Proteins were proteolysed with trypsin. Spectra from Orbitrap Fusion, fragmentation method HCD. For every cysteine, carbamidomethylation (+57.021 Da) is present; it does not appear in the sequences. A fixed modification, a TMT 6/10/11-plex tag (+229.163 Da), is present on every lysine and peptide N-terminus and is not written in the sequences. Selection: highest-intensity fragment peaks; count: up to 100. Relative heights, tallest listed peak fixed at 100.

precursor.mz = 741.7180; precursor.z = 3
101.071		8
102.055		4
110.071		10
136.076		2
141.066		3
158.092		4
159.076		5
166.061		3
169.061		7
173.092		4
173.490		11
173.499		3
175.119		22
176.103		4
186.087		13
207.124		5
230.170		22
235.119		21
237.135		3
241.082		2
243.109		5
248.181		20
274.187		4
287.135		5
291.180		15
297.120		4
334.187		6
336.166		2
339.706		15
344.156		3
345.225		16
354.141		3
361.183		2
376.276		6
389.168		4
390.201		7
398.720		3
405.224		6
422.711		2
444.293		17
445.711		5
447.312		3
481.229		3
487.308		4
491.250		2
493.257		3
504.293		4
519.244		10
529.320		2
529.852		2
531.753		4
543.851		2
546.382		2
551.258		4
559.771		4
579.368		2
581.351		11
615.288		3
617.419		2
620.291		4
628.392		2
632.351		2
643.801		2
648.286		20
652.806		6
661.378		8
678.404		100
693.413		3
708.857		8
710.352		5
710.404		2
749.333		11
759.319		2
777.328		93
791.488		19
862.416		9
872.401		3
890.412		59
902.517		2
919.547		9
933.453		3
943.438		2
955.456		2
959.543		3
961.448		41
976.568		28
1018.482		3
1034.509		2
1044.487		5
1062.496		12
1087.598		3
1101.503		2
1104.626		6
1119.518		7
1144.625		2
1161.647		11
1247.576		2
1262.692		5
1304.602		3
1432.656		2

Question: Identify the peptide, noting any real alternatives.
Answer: CEEELATGQGQLPHVAVR [99%]

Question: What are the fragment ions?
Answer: 175.119 = y1; 274.187 = y2; 345.225 = y3; 444.293 = y4; 581.351 = y5; 291.180 = y5++; 678.404 = y6; 339.706 = y6++; 791.488 = y7; 919.547 = y8; 976.568 = y9; 1104.626 = y10; 1161.647 = y11; 1262.692 = y12; 390.201 = b1; 519.244 = b2; 648.286 = b3; 777.328 = b4; 890.412 = b5; 961.448 = b6; 1062.496 = b7; 1119.518 = b8; 1247.576 = b9; 1304.602 = b10; 1432.656 = b11; 158.092 = y1-NH3; 661.378 = y6-NH3; 902.517 = y8-NH3; 959.543 = y9-NH3; 1087.598 = y10-NH3; 1144.625 = y11-NH3; 759.319 = b4-H2O; 872.401 = b5-H2O; 943.438 = b6-H2O; 1044.487 = b7-H2O; 1101.503 = b8-H2O; 491.250 = a2; 620.291 = a3; 749.333 = a4; 862.416 = a5; 933.453 = a6; 1034.509 = a7; 141.066 = internal TG-H2O; 159.076 = internal TG; 173.092 = internal AT; 186.087 = internal GQ; 207.124 = internal PH-CO; 235.119 = internal PH; 237.135 = internal HV; 243.109 = internal GQG; 287.135 = internal TGQ; 334.187 = internal PHV; 344.156 = internal TGQG; 405.224 = internal PHVA; 504.293 = internal PHVAV; 101.071 = imm. Q; 102.055 = imm. E; 110.071 = imm. H; 230.170 = intact tag

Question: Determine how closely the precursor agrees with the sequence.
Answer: m/z (calc) = 741.7178; error = +0.2 ppm.

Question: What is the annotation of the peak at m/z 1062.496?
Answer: mz=1062.496; ion=b7; description=the first 7 residues (CEEELAT), charge 1+

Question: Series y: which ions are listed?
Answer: y1, y2, y3, y4, y5, y6, y7, y8, y9, y10, y11 and y12.